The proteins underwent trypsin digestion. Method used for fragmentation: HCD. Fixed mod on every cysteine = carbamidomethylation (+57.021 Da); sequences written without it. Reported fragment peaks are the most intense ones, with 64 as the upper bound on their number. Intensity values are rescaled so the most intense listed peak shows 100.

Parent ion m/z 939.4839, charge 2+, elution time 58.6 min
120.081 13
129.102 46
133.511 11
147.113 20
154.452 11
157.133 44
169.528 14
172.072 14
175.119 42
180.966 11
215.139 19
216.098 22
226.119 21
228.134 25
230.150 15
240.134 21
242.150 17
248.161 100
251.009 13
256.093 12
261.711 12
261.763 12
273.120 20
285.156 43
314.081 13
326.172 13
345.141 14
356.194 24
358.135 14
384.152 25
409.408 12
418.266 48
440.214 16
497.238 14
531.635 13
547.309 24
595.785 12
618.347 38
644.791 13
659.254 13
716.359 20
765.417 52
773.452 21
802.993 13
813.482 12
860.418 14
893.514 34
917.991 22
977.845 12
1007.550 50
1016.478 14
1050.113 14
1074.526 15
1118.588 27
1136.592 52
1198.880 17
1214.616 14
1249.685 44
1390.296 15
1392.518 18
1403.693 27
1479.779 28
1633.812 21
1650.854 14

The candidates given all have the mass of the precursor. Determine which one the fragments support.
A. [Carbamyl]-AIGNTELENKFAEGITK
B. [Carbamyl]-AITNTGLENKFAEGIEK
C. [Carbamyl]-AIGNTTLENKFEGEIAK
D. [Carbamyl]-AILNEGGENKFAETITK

[Carbamyl]-AIGNTELENKFAEGITK, labeled A. Per candidate, the matched b and y ions number 14 for A, 3 for B, 5 for C and 4 for D.

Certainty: high
Fragment ions: 248.161: y2; 1136.592: y10; 765.417: y7; 1007.550: y9; 418.266: y4; 129.102: y1-H2O; 1249.685: y11; 285.156: b3; 618.347: y6; 893.514: y8; 1479.779: y13; 1118.588: y10-H2O; 228.134: b2; 547.309: y5; 216.098: int(NT); 1633.812: y15-NH3; 147.113: y1; 273.120: int(GNT); 215.139: int(IT); 230.150: y2-H2O; 1650.854: y15; 172.072: int(GN); 345.141: int(NTE); 120.081: immonium F